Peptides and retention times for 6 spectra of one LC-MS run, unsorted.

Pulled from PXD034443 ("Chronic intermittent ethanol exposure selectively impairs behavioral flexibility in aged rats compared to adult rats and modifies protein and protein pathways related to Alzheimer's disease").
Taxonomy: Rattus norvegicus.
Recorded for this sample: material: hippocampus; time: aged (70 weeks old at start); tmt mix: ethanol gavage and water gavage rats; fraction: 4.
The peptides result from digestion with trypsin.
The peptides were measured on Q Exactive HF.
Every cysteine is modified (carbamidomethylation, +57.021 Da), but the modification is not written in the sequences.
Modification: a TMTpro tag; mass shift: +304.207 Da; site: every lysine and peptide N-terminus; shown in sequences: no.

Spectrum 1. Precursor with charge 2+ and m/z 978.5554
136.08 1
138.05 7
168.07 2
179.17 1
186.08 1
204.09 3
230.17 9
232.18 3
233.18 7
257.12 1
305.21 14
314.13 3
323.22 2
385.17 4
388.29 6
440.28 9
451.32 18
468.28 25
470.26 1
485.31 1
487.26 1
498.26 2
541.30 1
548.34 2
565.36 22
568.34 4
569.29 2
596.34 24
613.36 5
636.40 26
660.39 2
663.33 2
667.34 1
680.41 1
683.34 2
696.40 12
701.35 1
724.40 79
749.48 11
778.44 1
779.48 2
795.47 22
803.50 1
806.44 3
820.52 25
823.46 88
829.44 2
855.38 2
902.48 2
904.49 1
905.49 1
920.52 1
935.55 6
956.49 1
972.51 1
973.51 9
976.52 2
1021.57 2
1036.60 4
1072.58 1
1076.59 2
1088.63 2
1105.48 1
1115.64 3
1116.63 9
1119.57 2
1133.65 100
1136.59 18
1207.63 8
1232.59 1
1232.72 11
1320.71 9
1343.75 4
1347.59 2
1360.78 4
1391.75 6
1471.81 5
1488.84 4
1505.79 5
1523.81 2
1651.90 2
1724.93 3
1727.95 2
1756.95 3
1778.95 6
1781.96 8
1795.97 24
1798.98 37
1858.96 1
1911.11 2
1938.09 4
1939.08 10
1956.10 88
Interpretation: YQQVPTDALANK
Probability correct: 99%
Competing matches: none found
Labelled peaks: {"136.08": "imm(Y)", "257.12": "int QQ", "305.21": "intact tag", "314.13": "int PTD", "385.17": "int PTDA", "440.28": "a1+", "451.32": "y1+", "468.28": "b1+", "498.26": "int PTDAL", "548.34": "y2-NH3+", "565.36": "y2+", "568.34": "a2+", "569.29": "int PTDALA", "596.34": "b2+", "636.40": "y3+", "696.40": "a3+", "724.40": "b3+", "749.48": "y4+", "795.47": "a4+", "803.50": "y5-NH3+", "806.44": "b4-NH3+", "820.52": "y5+", "823.46": "b4+", "920.52": "b5+", "935.55": "y6+", "1021.57": "b6+", "1036.60": "y7+", "1115.64": "y8-H2O+", "1116.63": "y8-NH3+", "1119.57": "b7-NH3+", "1133.65": "y8+", "1136.59": "b7+", "1207.63": "b8+", "1232.72": "y9+", "1320.71": "b9+", "1343.75": "y10-NH3+", "1360.78": "y10+", "1391.75": "b10+", "1471.81": "y11-NH3+", "1488.84": "y11+", "1505.79": "b11+", "1956.10": "p+"}
RT (min): 59.5

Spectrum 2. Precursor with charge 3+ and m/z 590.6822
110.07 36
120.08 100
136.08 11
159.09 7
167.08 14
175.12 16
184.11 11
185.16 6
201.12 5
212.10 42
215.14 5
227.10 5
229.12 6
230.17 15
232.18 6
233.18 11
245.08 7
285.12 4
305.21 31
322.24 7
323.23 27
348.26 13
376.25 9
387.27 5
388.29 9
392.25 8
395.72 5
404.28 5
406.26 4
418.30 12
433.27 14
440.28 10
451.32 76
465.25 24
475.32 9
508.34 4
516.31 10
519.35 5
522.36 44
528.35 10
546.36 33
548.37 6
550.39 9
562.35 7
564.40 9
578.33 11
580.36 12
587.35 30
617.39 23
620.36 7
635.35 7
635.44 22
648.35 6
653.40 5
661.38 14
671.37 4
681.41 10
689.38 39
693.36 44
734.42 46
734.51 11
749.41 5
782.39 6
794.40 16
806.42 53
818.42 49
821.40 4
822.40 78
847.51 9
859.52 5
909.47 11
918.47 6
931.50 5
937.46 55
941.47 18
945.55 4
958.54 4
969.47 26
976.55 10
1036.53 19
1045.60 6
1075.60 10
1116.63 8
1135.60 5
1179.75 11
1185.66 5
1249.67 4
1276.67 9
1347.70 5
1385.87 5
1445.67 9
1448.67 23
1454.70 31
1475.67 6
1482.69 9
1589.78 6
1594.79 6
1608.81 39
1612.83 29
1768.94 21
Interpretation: ISDEGMVVIAK
Probability correct: 99%
Competing matches: none found
Labelled peaks: {"305.21": "intact tag", "418.30": "b1+", "451.32": "y1+", "522.36": "y2+", "620.36": "b3+", "635.44": "y3+", "734.51": "y4+", "749.41": "b4+", "806.42": "b5+", "909.47": "a6+", "937.46": "b6+", "1036.53": "b7+", "1135.60": "b8+"}
RT (min): 74.9

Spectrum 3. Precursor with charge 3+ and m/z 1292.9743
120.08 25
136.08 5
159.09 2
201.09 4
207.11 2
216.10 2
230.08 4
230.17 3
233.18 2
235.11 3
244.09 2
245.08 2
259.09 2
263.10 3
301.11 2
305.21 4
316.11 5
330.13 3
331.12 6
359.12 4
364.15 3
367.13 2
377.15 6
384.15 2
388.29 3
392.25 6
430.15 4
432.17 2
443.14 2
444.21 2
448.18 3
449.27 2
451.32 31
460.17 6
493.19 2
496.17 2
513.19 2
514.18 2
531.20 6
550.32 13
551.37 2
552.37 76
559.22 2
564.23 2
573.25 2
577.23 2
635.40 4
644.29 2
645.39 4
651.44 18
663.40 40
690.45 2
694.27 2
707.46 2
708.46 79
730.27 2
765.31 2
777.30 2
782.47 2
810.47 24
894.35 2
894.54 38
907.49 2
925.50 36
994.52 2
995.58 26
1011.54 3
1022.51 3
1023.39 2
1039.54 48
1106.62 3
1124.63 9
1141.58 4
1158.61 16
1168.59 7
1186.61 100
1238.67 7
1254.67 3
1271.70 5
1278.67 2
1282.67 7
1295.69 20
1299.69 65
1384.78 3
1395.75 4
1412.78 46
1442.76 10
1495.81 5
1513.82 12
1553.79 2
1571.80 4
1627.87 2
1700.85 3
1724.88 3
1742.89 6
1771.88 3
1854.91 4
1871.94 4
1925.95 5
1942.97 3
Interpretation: SGTIFDNFLITNDEAYAEEFGNETWGVTK
Probability correct: 99%
Competing matches: none found
Labelled peaks: {"120.08": "imm(F)", "136.08": "imm(Y)", "159.09": "imm(W)", "201.09": "int EA", "207.11": "int AY-CO", "216.10": "int TN", "230.08": "int DN", "235.11": "int AY", "244.09": "int NE", "245.08": "int DE", "259.09": "int EE", "263.10": "int FD", "301.11": "int GNE", "305.21": "intact tag", "316.11": "int DEA", "330.13": "int AEE", "331.12": "int TND", "359.12": "int NDE", "364.15": "int EAY", "377.15": "int FDN", "392.25": "b1+", "430.15": "int NDEA", "444.21": "int ITND", "448.18": "int EFGN", "449.27": "b2+", "451.32": "y1+", "460.17": "int TNDE", "493.19": "int YAEE", "550.32": "b3+", "552.37": "y2+", "635.40": "a4+", "645.39": "b4-H2O+", "651.44": "y3+", "663.40": "b4+", "690.45": "y4-H2O+", "708.46": "y4+", "782.47": "a5+", "810.47": "b5+", "894.54": "y5+", "907.49": "b6-H2O+", "925.50": "b6+", "995.58": "y6+", "1011.54": "a7+", "1022.51": "b7-NH3+", "1039.54": "b7+", "1106.62": "y7-H2O+", "1124.63": "y7+", "1158.61": "a8+", "1168.59": "b8-H2O+", "1186.61": "b8+", "1238.67": "y8+", "1271.70": "a9+", "1278.67": "y9-NH3+", "1282.67": "b9-NH3+", "1295.69": "y9+", "1299.69": "b9+", "1384.78": "a10+", "1395.75": "b10-NH3+", "1412.78": "b10+", "1442.76": "y10+", "1495.81": "b11-H2O+", "1513.82": "b11+", "1553.79": "y11-H2O+", "1571.80": "y11+", "1627.87": "b12+", "1700.85": "y12+", "1724.88": "b13-H2O+", "1742.89": "b13+", "1771.88": "y13+", "1854.91": "b14-NH3+", "1871.94": "b14+", "1925.95": "b15-NH3+", "1942.97": "b15+"}
RT (min): 104.1

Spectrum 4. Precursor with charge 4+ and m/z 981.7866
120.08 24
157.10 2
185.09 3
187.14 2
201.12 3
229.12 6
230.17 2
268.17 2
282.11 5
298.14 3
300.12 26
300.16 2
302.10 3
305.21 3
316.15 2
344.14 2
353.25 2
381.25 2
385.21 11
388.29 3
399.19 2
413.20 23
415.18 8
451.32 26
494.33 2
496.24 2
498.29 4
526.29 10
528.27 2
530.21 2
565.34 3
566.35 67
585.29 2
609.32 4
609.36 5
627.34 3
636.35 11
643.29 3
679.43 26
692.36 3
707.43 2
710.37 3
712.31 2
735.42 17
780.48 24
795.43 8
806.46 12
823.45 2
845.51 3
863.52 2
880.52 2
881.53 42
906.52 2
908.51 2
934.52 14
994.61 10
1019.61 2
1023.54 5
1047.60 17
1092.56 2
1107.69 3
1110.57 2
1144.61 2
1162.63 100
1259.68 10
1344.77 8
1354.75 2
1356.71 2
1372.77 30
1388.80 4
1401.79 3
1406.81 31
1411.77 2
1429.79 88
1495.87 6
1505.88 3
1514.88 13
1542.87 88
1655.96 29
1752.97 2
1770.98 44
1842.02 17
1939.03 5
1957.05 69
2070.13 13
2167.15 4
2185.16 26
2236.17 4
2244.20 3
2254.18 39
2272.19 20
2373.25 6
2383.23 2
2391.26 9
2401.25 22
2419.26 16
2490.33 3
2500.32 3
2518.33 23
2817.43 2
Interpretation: GHHVAQLDPLGILDADLDSFVPSDLITTIDK
Probability correct: 99%
Competing matches: none found
Labelled peaks: {"120.08": "imm(F)", "157.10": "int PS-CO", "185.09": "int PS", "201.12": "int LD-CO", "229.12": "int LD", "268.17": "int PLG", "282.11": "int PSD-H2O", "298.14": "int LDS-H2O", "300.12": "int PSD", "300.16": "int LDA", "302.10": "int DAD", "305.21": "intact tag", "316.15": "int LDS", "344.14": "int DLD", "381.25": "int PLGI", "399.19": "int VPSD", "413.20": "int PSDL", "415.18": "int LDAD", "451.32": "y1+", "494.33": "int PLGIL", "526.29": "int PSDLI", "566.35": "y2+", "609.36": "int PLGILD", "627.34": "int PSDLIT", "636.35": "b3+", "679.43": "y3+", "707.43": "a4+", "735.42": "b4+", "780.48": "y4+", "806.46": "b5+", "863.52": "y5-H2O+", "881.53": "y5+", "906.52": "a6+", "934.52": "b6+", "994.61": "y6+", "1019.61": "a7+", "1047.60": "b7+", "1107.69": "y7+", "1144.61": "b8-H2O+", "1162.63": "b8+", "1259.68": "b9+", "1344.77": "a10+", "1354.75": "b10-H2O+", "1372.77": "b10+", "1388.80": "y10-H2O+", "1401.79": "a11+", "1406.81": "y10+", "1411.77": "b11-H2O+", "1429.79": "b11+", "1505.88": "y11+", "1514.88": "a12+", "1542.87": "b12+", "1655.96": "b13+", "1752.97": "b14-H2O+", "1770.98": "b14+", "1842.02": "b15+", "1939.03": "b16-H2O+", "1957.05": "b16+", "2070.13": "b17+", "2167.15": "b18-H2O+", "2185.16": "b18+", "2244.20": "a19+", "2254.18": "b19-H2O+", "2272.19": "b19+", "2391.26": "a20+", "2401.25": "b20-H2O+", "2419.26": "b20+", "2490.33": "a21+", "2500.32": "b21-H2O+", "2518.33": "b21+", "2817.43": "b24+"}
RT (min): 103.8

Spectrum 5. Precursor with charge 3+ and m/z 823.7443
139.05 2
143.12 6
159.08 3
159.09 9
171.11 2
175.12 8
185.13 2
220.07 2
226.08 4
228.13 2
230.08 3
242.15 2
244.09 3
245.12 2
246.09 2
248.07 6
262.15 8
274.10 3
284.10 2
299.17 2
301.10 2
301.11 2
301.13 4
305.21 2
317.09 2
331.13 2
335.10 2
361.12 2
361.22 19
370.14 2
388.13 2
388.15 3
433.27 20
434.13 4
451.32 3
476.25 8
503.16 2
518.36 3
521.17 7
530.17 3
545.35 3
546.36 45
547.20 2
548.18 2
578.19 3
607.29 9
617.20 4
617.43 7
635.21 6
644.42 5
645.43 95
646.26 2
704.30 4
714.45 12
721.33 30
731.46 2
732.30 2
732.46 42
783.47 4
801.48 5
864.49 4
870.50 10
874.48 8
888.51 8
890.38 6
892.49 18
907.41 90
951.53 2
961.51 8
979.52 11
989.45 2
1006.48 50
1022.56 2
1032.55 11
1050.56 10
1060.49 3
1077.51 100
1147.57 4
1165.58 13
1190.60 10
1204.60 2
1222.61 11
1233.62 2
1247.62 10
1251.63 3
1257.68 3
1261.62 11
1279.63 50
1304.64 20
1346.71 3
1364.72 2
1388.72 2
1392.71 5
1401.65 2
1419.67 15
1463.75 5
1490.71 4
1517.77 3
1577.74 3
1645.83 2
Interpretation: QLVSCSADGGIAVWNMDVSR
Probability correct: 99%
Competing matches: none found
Labelled peaks: {"143.12": "int GI-CO", "159.08": "int SA", "159.09": "imm(W)", "171.11": "int GI", "175.12": "y1+", "185.13": "int IA", "220.07": "int SC-CO", "228.13": "int GGI", "230.08": "int DGG", "242.15": "int GIA", "244.09": "int ADG", "245.12": "y2-NH3+", "246.09": "int NM", "248.07": "int SC", "262.15": "y2+", "274.10": "int SAD", "299.17": "int GGIA", "301.11": "int ADGG", "301.13": "int WN", "305.21": "intact tag", "317.09": "int SCS-H2O", "331.13": "int SADG", "335.10": "int SCS", "361.12": "int NMD", "361.22": "y3+", "433.27": "b1+", "434.13": "int CSAD", "476.25": "y4+", "518.36": "a2+", "546.36": "b2+", "547.20": "int WNMD", "607.29": "y5+", "617.43": "a3+", "645.43": "b3+", "704.30": "y6-NH3+", "714.45": "b4-H2O+", "721.33": "y6+", "732.46": "b4+", "864.49": "a5+", "874.48": "b5-H2O+", "890.38": "y7-NH3+", "892.49": "b5+", "907.41": "y7+", "951.53": "a6+", "961.51": "b6-H2O+", "979.52": "b6+", "989.45": "y8-NH3+", "1006.48": "y8+", "1022.56": "a7+", "1032.55": "b7-H2O+", "1050.56": "b7+", "1060.49": "y9-NH3+", "1077.51": "y9+", "1147.57": "b8-H2O+", "1165.58": "b8+", "1190.60": "y10+", "1204.60": "b9-H2O+", "1222.61": "b9+", "1247.62": "y11+", "1251.63": "a10+", "1261.62": "b10-H2O+", "1279.63": "b10+", "1304.64": "y12+", "1364.72": "a11+", "1392.71": "b11+", "1401.65": "y13-H2O+", "1419.67": "y13+", "1463.75": "b12+", "1490.71": "y14+", "1577.74": "y15+"}
RT (min): 84.0

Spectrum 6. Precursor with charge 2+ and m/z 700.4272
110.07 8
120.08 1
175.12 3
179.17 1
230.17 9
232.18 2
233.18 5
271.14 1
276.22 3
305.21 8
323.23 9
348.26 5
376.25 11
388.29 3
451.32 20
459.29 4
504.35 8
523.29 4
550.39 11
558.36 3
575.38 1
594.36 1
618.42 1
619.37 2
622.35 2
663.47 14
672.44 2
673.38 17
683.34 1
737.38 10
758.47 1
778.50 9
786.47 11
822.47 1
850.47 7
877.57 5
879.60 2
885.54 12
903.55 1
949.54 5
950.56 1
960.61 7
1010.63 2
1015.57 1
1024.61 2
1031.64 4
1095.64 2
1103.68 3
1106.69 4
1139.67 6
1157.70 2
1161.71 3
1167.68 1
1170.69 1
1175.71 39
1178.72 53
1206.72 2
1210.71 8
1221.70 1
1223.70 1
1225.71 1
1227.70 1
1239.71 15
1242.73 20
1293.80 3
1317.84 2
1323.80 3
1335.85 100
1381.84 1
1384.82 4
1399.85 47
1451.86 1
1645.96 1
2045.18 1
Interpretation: AM(ox)VDIVK
Probability correct: 99%
Competing matches: none found
Labelled peaks: {"305.21": "intact tag", "348.26": "a1+", "376.25": "b1+", "451.32": "y1+", "459.29": "b2-CH4SO+", "523.29": "b2+", "550.39": "y2+", "558.36": "b3-CH4SO+", "594.36": "a3+", "622.35": "b3+", "663.47": "y3+", "673.38": "b4-CH4SO+", "737.38": "b4+", "778.50": "y4+", "786.47": "b5-CH4SO+", "822.47": "a5+", "850.47": "b5+", "877.57": "y5+", "885.54": "b6-CH4SO+", "949.54": "b6+", "960.61": "y6-CH4SO+", "1024.61": "y6+", "1399.85": "p+"}
RT (min): 54.2